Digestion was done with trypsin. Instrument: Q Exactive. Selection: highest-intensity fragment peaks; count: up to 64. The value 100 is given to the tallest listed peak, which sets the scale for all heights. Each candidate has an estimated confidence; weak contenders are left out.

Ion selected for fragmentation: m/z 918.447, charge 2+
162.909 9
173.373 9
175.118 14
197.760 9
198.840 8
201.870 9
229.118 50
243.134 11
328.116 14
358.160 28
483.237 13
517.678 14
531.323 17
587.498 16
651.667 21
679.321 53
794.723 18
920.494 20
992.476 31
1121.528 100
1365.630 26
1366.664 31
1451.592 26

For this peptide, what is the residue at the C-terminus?
R, that is, arginine.

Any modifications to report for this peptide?
Yes. To report: carbamidomethylation on C12.

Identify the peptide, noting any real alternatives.
VEEIMIEAIESC(cam)KER [very high]

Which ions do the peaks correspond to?
y1 175.118; b2 229.118; internal EI 243.134; b3 358.160; y5 679.321; y8 992.476; y9 1121.528; y11 1365.630